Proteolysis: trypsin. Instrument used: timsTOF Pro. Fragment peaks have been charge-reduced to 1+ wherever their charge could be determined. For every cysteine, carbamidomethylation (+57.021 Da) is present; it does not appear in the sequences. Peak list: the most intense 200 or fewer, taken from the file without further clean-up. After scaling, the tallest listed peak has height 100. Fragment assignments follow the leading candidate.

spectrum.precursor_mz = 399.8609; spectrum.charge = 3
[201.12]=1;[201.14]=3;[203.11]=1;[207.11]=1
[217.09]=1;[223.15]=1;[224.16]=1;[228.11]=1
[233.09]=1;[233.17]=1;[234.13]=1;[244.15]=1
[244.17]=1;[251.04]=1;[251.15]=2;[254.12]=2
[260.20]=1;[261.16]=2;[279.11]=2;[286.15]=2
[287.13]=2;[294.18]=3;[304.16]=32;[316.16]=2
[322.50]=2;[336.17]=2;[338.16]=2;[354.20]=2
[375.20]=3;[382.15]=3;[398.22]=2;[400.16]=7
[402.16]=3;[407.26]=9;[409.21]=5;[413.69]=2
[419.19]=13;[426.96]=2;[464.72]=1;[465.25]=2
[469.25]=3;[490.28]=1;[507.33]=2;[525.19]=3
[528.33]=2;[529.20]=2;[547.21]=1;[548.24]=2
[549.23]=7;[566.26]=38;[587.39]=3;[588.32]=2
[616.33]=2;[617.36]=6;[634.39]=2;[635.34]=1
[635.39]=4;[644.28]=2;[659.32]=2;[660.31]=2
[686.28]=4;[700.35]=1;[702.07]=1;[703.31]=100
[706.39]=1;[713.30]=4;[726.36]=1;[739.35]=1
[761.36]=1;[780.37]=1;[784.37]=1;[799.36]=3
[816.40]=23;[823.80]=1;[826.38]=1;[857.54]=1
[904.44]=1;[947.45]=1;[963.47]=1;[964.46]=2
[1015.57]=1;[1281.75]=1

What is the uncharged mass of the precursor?
1196.561 Da; that is (m/z − 1.00728) times 3.

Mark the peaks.
y2 +ER at 304.16, y3 +D at 419.19, y4 +F at 566.26, y5 +H at 703.31, y6 +I at 816.40, y7 +F at 963.47, y2-H2O at 286.15, y2-NH3 at 287.13, y3-NH3 at 402.16, y4-H2O at 548.24, y4-NH3 at 549.23, y5-NH3 at 686.28, y6-NH3 at 799.36, b2-H2O at 217.09, a2 at 207.11, int. IH-CO at 223.15, int. FI-CO at 233.17, int. IH at 251.15, int. FI at 261.16, int. FIH at 398.22, int. HFD at 400.16, int. AFIH at 469.25, int. HFDE at 529.20

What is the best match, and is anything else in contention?
YAFIHFDER, 99%

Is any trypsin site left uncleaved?
It has none.

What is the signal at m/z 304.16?
The peak at m/z 304.16 is assigned to y2, which represents the last 2 residues (ER), charge 1+.

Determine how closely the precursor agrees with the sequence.
Expected m/z 399.8611; deviation -0.5 ppm.